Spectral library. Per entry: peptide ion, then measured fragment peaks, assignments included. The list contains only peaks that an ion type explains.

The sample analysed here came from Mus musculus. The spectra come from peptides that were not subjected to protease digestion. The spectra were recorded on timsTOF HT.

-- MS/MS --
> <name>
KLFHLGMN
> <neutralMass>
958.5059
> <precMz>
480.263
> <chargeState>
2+
peak_mz Abundance annotation
340.205 17 b6-NH3^2
389.259 17 b3
398.222 49 int. LFH
414.235 19 b7^2
434.208 34 y4
471.747 50 parent-NH3^2
509.287 23 b4-NH3
526.315 93 b4
554.245 14 y5-NH3
571.264 76 y5
639.402 49 b5
668.424 36 a6
679.395 38 b6-NH3
696.416 27 b6
701.308 45 y6-NH3
718.335 100 y6
799.462 12 a7
814.396 17 y7-NH3
827.467 34 b7
831.419 46 y7
Est. probability: 99%

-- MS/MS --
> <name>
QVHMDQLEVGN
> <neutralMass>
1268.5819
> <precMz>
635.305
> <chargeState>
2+
peak_mz Abundance annotation
417.700 9 b7-H2O^2
426.711 8 b7^2
482.229 9 b8-H2O^2
482.721 16 b8-NH3^2
491.229 21 b8^2
611.258 18 b5
721.312 11 b6-H2O
722.299 11 b6-NH3
739.321 22 b6
824.412 12 a7
835.380 12 b7-NH3
852.404 67 b7
964.424 34 b8-NH3
981.445 100 b8
1080.502 23 b9
1137.540 10 b10
Est. probability: 98%

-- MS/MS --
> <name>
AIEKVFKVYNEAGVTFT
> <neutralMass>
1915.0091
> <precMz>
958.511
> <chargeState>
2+
peak_mz Abundance annotation
267.138 17 y2
350.172 21 y3-H2O
467.255 31 y4
523.327 28 b5-H2O
541.336 51 b5
688.404 48 b6
725.395 26 b13^2
774.922 17 b14^2
801.930 24 y14^2
816.496 35 b7
816.946 45 b15-NH3^2
825.447 57 b15^2
825.953 97 b15^2 13C
889.970 31 b16-H2O^2
898.990 64 b16^2
899.488 100 b16^2 13C
915.562 17 b8
950.006 60 parent-NH3^2
1001.459 22 y9
1548.827 20 b14
Est. probability: 99%